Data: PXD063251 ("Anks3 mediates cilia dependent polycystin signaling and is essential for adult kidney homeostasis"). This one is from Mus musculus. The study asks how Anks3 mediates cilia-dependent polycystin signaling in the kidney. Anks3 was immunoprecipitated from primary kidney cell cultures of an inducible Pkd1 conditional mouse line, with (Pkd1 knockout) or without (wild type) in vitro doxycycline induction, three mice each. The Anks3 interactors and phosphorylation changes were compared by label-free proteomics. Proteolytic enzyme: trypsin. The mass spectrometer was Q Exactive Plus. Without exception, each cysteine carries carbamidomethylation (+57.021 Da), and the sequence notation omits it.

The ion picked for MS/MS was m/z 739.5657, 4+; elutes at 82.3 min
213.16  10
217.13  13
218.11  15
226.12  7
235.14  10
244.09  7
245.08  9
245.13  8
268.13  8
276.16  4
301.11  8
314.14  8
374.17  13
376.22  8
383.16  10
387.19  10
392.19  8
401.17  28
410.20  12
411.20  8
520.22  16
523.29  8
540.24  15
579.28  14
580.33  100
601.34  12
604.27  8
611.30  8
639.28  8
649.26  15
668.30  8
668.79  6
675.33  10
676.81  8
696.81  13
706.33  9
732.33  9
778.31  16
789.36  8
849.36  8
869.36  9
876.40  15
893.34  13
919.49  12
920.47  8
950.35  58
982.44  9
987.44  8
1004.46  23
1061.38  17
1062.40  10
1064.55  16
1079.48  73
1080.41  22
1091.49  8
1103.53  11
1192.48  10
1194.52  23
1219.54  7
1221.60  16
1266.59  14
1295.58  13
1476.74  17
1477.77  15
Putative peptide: GENPFEIQDHPQDQQIEGDEEDEEK
Conf.: 0.90
Close rivals: none in contention
Chemical formula: C122H179N33O53 | Theoretical neutral mass: 2954.2326 Da | Error: +0.4 ppm | Explained intensity: 17% | Measured neutral mass: 2954.234 Da | Order taken from the database: G1-N3, P4-Q12, D13-Q15, I16-E17, D22-E23, E24-K25
Matched peaks:
276.16	y2
301.11	b3
387.19	y3-H2O
520.22	y4
649.26	y5
696.81	b12(2+)
778.31	y6
893.34	y7
950.35	y8
1192.48	y10